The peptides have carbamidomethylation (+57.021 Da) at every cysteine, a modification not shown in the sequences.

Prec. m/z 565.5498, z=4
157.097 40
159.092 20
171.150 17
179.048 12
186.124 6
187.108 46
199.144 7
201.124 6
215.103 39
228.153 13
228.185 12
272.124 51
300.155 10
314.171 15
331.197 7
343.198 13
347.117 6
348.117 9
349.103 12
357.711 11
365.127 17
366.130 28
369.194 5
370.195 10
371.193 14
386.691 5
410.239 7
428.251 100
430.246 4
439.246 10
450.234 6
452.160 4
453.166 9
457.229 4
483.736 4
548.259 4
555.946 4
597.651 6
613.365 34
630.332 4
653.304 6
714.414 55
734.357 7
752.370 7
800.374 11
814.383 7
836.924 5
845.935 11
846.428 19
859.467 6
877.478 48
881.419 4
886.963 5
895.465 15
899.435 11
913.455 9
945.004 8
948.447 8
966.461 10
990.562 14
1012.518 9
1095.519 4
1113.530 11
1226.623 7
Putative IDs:
1. GVDVVVGGHSNTFLYTGKPPSK	almost certain
Modifications: none; Elemental formula: C102H159N27O31; Mass error: +0.2 ppm; Explained intensity: 64%; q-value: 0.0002; Order taken from the database: G1-V2, G7-F13, G17-K18, P20-K22
Interpreted peaks:
m/z 331.20: y_3
m/z 428.25: y_4
m/z 613.37: y_6
m/z 714.41: y_7
m/z 357.71: y_7^2+
m/z 877.48: y_8
m/z 439.25: y_8^2+
m/z 990.56: y_9
m/z 845.94: y_16^2+
m/z 895.47: y_17^2+
m/z 945.00: y_18^2+
m/z 630.33: y_18^3+
m/z 157.10: b_2
m/z 272.12: b_3
m/z 371.19: b_4
m/z 314.17: y_3-17
m/z 410.24: y_4-18
m/z 859.47: y_8-18
m/z 836.92: y_16-18^2+
m/z 343.20: a_4
m/z 171.15: internal-VV-28
m/z 186.12: internal-GK
m/z 187.11: internal-VD-28
m/z 199.14: internal-VV
m/z 215.10: internal-VD
m/z 450.23: internal-YTGK

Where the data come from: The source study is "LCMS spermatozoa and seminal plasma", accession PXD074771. Sampled organism(s): Equus caballus. Sample conditions: material: spermatozoa (semen pellet). Protease: trypsin. Instrument and fragmentation method: Q Exactive HF, HCD.